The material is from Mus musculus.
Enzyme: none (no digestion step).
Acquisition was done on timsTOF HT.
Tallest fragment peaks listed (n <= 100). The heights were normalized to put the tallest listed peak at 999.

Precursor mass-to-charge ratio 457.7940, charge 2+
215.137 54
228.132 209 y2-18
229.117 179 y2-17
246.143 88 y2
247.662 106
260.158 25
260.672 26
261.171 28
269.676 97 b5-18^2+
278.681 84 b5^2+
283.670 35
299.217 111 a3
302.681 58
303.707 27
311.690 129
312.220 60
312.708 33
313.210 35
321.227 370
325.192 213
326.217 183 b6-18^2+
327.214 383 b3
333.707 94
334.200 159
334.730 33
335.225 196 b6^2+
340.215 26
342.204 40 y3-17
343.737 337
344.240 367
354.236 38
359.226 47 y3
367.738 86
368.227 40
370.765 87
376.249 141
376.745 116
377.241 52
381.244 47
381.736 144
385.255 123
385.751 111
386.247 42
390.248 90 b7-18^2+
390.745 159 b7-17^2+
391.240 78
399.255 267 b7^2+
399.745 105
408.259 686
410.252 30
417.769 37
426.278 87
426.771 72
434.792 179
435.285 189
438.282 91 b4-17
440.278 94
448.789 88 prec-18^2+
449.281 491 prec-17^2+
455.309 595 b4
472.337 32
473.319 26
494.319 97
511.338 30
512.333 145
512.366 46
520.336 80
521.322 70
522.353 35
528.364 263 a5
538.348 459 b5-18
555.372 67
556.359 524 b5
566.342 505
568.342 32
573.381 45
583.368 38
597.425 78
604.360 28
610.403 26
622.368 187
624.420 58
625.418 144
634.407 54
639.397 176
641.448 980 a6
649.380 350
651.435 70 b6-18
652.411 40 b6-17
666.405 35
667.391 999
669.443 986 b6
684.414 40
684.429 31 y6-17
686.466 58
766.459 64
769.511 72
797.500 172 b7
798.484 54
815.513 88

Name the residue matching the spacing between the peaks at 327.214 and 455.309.
The two peaks differ by 128.095; this matches lysine (K), residue mass 128.095.

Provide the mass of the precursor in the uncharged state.
913.573 Da, the result of (m/z minus 1.00728) times 2.

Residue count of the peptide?
8 residues in total.

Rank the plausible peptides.
  RGLKTLQV | 99%

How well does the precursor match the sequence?
By calculation the m/z is 457.7927, which means an error of +2.8 ppm.